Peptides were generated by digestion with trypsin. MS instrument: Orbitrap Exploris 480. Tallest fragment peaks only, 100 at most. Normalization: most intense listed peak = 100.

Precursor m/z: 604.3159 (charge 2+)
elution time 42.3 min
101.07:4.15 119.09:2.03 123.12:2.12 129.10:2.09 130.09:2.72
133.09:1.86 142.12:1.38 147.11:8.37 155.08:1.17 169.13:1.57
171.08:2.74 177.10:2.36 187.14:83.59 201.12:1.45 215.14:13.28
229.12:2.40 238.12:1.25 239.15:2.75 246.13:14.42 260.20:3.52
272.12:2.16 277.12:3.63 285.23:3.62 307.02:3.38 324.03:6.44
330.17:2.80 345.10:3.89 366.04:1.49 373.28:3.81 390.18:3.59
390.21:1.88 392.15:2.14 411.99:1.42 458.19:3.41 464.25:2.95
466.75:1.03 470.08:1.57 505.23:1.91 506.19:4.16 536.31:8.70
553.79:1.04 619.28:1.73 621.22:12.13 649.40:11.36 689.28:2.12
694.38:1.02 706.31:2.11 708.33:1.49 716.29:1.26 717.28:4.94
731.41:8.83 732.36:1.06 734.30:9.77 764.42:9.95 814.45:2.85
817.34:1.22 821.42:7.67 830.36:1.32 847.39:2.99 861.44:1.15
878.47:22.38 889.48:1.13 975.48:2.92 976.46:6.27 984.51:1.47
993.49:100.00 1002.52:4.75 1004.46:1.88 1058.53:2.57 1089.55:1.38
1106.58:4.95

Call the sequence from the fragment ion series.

Precursor m/z = 604.3159, charge = 2+, neutral mass = 1206.617 Da.

y series, reading in from the C-terminus, initial value water plus a proton (19.018):
y1 147.11: +128.09 = K
y2 260.20: +113.09 = L/I
y3 373.28: +113.08 = L/I
y4 536.31: +163.03 = M(+31.99)
y5 649.40: +113.09 = L/I
y6 764.42: +115.02 = D
y7 878.47: +114.05 = N
y8 993.49: +115.02 = D
y9 1106.58: +113.09 = L/I
From the final y ion to the full peptide (MH+): 101.04 = T

b ladder as read from the N-terminus, with a proton (1.007) as the base:
b2 215.14: +214.13 = a gap that could be L/I + T
b3 330.17: +115.03 = D

Peptide match TLDNDIM[Dioxidation]LIK; calc. mass 1206.617 Da. The masses do not tell L from I, so that choice is not read from the ladders.

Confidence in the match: high
Annotated peaks:
- 129.10: y1-H2O
- 130.09: y1-NH3
- 147.11: y1
- 187.14: a2
- 201.12: internal-LD-CO
- 215.14: b2
- 229.12: internal-LD
- 260.20: y2
- 277.12: internal-IM[Dioxidation]
- 330.17: b3
- 345.10: internal-DND
- 373.28: y3
- 390.21: internal-IM[Dioxidation]L
- 392.15: internal-DIM[Dioxidation]
- 458.19: internal-LDND
- 505.23: internal-DIM[Dioxidation]L
- 506.19: internal-NDIM[Dioxidation]
- 536.31: y4
- 553.79: y9++
- 649.40: y5
- 764.42: y6
- 817.34: b7-H2O
- 861.44: y7-NH3
- 878.47: y7
- 975.48: y8-H2O
- 976.46: y8-NH3
- 993.49: y8
- 1089.55: y9-NH3
- 1106.58: y9